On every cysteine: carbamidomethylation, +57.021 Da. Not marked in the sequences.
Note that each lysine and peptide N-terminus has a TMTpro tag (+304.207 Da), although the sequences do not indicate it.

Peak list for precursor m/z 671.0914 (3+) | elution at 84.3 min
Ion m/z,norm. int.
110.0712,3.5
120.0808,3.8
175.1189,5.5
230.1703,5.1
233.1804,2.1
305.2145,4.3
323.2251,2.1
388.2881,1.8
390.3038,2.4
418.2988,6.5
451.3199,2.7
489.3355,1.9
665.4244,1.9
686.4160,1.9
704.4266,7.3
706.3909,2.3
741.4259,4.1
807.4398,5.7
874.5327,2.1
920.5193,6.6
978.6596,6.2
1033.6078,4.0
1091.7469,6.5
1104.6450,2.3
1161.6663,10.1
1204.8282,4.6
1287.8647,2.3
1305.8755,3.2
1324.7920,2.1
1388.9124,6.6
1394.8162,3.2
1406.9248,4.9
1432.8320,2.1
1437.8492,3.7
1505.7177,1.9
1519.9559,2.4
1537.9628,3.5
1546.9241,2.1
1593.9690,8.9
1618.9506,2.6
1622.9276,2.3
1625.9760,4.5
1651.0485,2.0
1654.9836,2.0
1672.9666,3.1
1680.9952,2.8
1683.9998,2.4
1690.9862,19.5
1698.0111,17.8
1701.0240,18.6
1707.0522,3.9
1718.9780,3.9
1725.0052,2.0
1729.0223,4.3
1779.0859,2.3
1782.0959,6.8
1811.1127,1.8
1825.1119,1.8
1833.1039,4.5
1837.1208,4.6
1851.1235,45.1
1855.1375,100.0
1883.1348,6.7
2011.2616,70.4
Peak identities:
  175.1189 y1
  706.3909 y6
  807.4398 y7
  920.5193 y8
  1033.6078 y9
  1104.6450 y10
  1161.6663 y11
  1593.9690 y12
  418.2988 b1
  978.6596 b4
  1091.7469 b5
  1204.8282 b6
  1305.8755 b7
  1406.9248 b8
  1537.9628 b9
  1651.0485 b10
  1287.8647 b7-18
  1388.9124 b8-18
  1519.9559 b9-18
  390.3038 a1
  2011.2616 prec
  305.2145 intact tag
Candidate: LKGAILTTMLVSR
Probability correct: 99%
Close rivals: nothing close
Calculated monoisotopic mass: 2010.2520 Da; Precursor mass error: +0.2 ppm; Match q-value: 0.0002; Protein's organism: Rattus norvegicus; Neutral mass: 2010.252 Da

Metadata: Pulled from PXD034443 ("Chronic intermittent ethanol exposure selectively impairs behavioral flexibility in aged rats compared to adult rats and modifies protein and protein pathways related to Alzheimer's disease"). Species of origin: Rattus norvegicus. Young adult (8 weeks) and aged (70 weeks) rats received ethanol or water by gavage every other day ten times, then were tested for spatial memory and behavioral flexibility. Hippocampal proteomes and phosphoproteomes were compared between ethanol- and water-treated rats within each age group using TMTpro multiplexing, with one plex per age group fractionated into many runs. The sample: material: hippocampus; time: young adult (8 weeks old at start); tmt mix: ethanol gavage and water gavage rats; fraction: 12. The proteins underwent trypsin digestion. Recorded on Q Exactive HF.